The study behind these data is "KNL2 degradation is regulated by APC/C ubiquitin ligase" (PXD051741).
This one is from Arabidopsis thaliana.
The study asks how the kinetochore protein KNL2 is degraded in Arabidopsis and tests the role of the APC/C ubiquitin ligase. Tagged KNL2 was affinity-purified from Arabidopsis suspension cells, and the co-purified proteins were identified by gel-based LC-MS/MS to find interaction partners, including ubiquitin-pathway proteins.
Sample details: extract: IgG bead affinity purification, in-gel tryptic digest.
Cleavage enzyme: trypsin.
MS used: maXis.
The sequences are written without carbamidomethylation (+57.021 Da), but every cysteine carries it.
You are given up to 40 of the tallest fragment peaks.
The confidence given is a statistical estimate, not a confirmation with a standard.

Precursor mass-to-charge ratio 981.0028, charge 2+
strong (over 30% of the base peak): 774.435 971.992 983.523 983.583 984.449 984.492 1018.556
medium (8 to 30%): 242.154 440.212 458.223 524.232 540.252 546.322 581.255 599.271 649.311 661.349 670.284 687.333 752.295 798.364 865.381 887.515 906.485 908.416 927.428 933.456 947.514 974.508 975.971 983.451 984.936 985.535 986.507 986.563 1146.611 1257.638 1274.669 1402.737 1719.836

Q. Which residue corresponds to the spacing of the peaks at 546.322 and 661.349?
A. Gap 115.027: aspartate (D), residue mass 115.027.

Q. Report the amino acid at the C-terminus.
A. It is lysine (K).

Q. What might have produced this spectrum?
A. QLSETGAQQMLLDTQAVK
Estimated probability: 0.99
Close rivals: none

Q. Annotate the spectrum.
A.
mz,ion
971.99,precursor-H2O++
1018.56,y9
774.44,y7
1402.74,y13
887.52,y8
661.35,y6
1146.61,y10
546.32,y5
1274.67,y11
458.22,b4
440.21,b4-H2O
1257.64,y11-NH3
798.36,b8-NH3
687.33,b7
1719.84,y16
242.15,b2
599.27,b6-NH3

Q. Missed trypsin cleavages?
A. None were missed.